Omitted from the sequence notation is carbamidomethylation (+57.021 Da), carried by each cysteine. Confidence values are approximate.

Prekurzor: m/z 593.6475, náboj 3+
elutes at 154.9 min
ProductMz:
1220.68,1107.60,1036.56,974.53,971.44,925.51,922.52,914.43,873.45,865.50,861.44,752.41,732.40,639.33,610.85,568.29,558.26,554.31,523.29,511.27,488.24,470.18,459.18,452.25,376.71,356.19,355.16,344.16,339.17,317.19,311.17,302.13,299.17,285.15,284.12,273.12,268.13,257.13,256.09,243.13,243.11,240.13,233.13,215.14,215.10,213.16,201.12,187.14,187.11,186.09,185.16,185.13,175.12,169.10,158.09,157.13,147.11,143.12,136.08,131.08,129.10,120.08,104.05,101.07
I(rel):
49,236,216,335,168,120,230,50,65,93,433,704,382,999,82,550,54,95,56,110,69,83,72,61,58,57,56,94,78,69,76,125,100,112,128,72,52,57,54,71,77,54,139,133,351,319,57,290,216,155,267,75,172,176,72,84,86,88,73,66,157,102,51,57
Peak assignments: 175.12 [y1 +R]; 317.19 [y3 +AA]; 511.27 [y5 +GH]; 568.29 [y6 +G]; 639.33 [y7 +A]; 752.41 [y8 +I]; 376.71 [y8++]; 865.50 [y9 +L]; 922.52 [y10 +G]; 1036.56 [y11 +N]; 1107.60 [y12 +A]; 554.31 [y12++]; 1220.68 [y13 +L]; 610.85 [y13++]; 215.10 [b2 +VD]; 302.13 [b3 +S]; 558.26 [b6 +ANA]; 158.09 [y1-NH3]; 284.12 [b3-H2O]; 355.16 [b4-H2O]; 470.18 [b5-NH3]; 187.11 [a2]; 157.13 [int. AL-CO]; 185.13 [int. AL]; 186.09 [int. AN]; 243.11 [int. ANG]; 257.13 [int. ANA]; 273.12 [int. SAN]; 285.15 [int. NGL]; 299.17 [int. NAL]; 344.16 [int. SANA]; 356.19 [int. LANG]
Ranked matches:
- VDSANALANGLIAGGHAAR isolated at M+1 (0.90)
Molecular formula: C74H124N26O25
Backbone bonds with an ion: 13 of 18
Protein's organism: Homo sapiens

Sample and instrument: Species of origin: Homo sapiens. The sample: material: cell line; strain: PEO4. The protease here was trypsin. Note that fragmentation was by HCD.